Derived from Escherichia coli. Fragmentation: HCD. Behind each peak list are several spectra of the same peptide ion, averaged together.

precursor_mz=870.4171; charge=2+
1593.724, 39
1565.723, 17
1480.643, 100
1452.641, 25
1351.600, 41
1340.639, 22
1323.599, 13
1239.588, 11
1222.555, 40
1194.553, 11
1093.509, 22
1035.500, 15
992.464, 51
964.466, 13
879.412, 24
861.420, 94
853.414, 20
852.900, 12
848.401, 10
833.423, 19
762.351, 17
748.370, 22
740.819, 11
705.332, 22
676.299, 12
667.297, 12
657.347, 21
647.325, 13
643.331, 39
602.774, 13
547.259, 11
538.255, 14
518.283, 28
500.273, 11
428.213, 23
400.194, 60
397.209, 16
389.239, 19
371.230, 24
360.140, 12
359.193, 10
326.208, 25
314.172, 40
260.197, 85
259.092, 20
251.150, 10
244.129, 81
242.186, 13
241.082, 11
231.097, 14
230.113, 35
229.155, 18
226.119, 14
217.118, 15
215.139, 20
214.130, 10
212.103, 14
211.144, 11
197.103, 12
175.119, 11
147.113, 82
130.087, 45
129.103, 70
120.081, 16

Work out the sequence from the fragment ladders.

In neutral form, the 2+ precursor at m/z 870.4171 has a mass of 1738.820 Da.

Here is the y series, read from the C-terminus and starting from water plus a proton (19.018):
y1 147.113: +128.095 = K
y2 260.197: +113.084 = L/I
y3 389.239: +129.042 = E
y4 518.283: +129.044 = E
y5 647.325: +129.042 = E
y6 748.370: +101.045 = T
y7 879.412: +131.042 = M
y? 1035.500: +156.088 = a gap, perhaps R, or G + V
y? 1239.588: +204.088 = a gap, perhaps F + G
y? 1340.639: +101.051 = T
Step from the final y ion to the whole peptide (MH+): 399.19 = a stretch that the mass alone does not identify

b ions: N-terminus first, starting mass one proton (1.007):
b2 214.130: +213.123 = a gap, perhaps G + R, or N + V
b? 400.194: +186.064 = a gap, perhaps W, or A + D, or E + G
b? 705.332: +305.138 = a stretch that the mass alone does not identify
b? 762.351: +57.019 = G
b? 861.420: +99.069 = V
b? 992.464: +131.044 = M
b? 1093.509: +101.045 = T
b? 1222.555: +129.046 = E
b? 1351.600: +129.045 = E
b? 1480.643: +129.043 = E
b? 1593.724: +113.081 = L/I
Delta mass, final b ion to full peptide (MH+ minus water): 128.09 = K

These singly charged ions give only part of the sequence: {213.123}{186.064}T{204.088}GVMTEEELK. I and L are not distinguished.

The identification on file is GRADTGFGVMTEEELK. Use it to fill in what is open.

The gap of 213.123 is GR, calculated 213.123.
The gap of 186.064 is AD, calculated 186.064.
The gap of 204.088 is GF, calculated 204.090.
Total: 1738.820 Da calculated, 1738.820 Da from the precursor.

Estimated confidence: 0.99
Annotated peaks:
- 120.081: Imm-F
- 129.103: y1-18
- 130.087: y1-17
- 147.113: y1
- 197.103: b2-17
- 214.130: b2
- 231.097: internal TE
- 241.082: internal EE-18
- 242.186: y2-18
- 259.092: internal EE
- 260.197: y2
- 360.140: internal TEE
- 371.230: y3-18
- 389.239: y3
- 400.194: b4
- 500.273: y4-18
- 518.283: y4
- 538.255: b11-18^2
- 547.259: b11^2
- 602.774: b12-18^2
- 647.325: y5
- 667.297: b13-18^2
- 676.299: b13^2
- 705.332: b7
- 740.819: b14^2
- 748.370: y6
- 762.351: b8
- 833.423: a9
- 861.420: b9
- 879.412: y7
- 964.466: a10
- 992.464: b10
- 1035.500: y9
- 1093.509: b11
- 1194.553: a12
- 1222.555: b12
- 1239.588: y11
- 1323.599: a13
- 1340.639: y12
- 1351.600: b13
- 1452.641: a14
- 1480.643: b14
- 1565.723: a15
- 1593.724: b15